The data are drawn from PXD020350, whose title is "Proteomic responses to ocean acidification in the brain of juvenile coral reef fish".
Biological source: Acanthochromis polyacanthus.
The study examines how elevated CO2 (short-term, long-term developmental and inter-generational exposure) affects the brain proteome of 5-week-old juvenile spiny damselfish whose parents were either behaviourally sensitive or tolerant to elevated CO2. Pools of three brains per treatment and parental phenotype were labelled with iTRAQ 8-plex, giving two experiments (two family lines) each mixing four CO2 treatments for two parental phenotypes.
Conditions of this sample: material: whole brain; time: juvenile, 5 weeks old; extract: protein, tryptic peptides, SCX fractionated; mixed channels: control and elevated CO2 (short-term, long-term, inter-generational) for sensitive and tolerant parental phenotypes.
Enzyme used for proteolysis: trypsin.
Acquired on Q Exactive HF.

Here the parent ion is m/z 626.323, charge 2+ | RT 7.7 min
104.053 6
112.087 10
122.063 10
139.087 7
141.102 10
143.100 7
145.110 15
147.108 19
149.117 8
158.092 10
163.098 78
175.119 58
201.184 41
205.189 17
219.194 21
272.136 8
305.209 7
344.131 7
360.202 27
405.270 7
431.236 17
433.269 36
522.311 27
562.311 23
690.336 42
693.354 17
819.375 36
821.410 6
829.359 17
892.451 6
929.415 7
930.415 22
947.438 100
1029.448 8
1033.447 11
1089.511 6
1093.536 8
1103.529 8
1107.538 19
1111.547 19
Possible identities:
#1 (itraq8)-QEMQAANR [0.99]
Calculated monoisotopic mass: 1250.6344 Da; Intensity explained: 38%; Backbone bonds with an ion: 6 of 7; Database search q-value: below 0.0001; Protein: Heteroous nuclear ribonucleoprotein A0 (A0A3Q1G381); Residues whose order the peaks leave open: A6-N7
Peaks accounted for: 175.119 y1+, 690.336 y6+, 433.269 b1+, 819.375 y7+, 360.202 y3+, 562.311 b2+, 431.236 y4+, 693.354 b3+, 112.087 imm R-NH3, 158.092 y1-NH3+, 272.136 y2-NH3+, 405.270 a1+, 104.053 imm M, 821.410 b4+, 892.451 b5+